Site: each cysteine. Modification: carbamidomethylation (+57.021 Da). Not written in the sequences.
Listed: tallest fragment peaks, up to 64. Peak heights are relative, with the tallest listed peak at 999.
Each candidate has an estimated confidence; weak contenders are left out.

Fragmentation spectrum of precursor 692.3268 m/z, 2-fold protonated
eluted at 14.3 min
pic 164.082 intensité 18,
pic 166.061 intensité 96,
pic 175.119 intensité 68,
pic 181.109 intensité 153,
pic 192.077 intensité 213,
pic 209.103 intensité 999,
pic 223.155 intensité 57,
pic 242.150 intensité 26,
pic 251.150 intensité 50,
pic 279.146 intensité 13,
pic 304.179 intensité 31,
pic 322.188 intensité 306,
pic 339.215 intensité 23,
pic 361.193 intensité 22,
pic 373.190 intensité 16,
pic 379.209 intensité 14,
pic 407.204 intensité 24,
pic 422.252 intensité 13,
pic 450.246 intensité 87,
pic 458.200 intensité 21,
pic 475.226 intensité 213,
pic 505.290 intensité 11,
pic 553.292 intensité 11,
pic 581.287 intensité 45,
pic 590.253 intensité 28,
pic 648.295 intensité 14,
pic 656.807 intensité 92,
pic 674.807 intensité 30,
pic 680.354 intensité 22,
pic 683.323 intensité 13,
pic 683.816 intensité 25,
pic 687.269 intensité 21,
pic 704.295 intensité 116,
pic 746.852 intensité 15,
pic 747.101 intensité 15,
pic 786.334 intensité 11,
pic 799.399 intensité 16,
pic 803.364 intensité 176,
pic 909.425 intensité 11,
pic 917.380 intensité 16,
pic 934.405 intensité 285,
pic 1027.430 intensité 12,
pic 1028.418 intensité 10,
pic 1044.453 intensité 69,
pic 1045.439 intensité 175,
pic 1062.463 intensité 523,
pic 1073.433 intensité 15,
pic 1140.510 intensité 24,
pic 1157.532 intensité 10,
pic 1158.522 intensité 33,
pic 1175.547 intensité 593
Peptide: AHIQMVNDNGER, very strong
Calculated monoisotopic mass: 1382.6361 Da | Precursor error: +2.1 ppm | Explained intensity: 89% | Cleavages seen: 9 of 11 | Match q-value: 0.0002 | Protein: 12S seed storage protein CRB (CRB, P15456) | Measured neutral mass: 1382.639 Da | Stretches of unproven order: N9-E11
Fragment matches:
mz,ion
175.12,y1+
181.11,a2+
209.10,b2+
223.16,internal HI-CO
242.15,internal IQ
251.15,internal HI
304.18,b3-H2O+
322.19,b3+
373.19,internal IQM
379.21,internal HIQ
422.25,a4+
450.25,b4+
458.20,y4-NH3+
475.23,y4+
553.29,a5+
581.29,b5+
590.25,y5+
648.30,y11-NH3++
656.81,y11++
680.35,b6+
683.32,p-H2O++
683.82,p-NH3++
687.27,y6-NH3+
704.30,y6+
786.33,y7-NH3+
803.36,y7+
909.43,b8+
917.38,y8-NH3+
934.41,y8+
1044.45,y9-H2O+
1045.44,y9-NH3+
1062.46,y9+
1157.53,y10-H2O+
1158.52,y10-NH3+
1175.55,y10+

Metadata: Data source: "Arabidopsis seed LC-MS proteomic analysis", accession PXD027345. The sample comes from Arabidopsis thaliana. Freeze-dried seeds extracted in Tris/sucrose/KCl/MgCl2 buffer with cycloheximide and chloramphenicol; chloroform/methanol precipitation; tryptic digest; Oasis HLB SPE cleanup; nanoAcquity 2-D UPLC coupled to Q Exactive HF. Sample details: strain: Columbia-0; material: germinating seeds; genotype: wild type; extract: total protein, chloroform/methanol precipitation, tryptic digest. Cleaved with trypsin. Instrument: Q Exactive HF; fragmentation: HCD.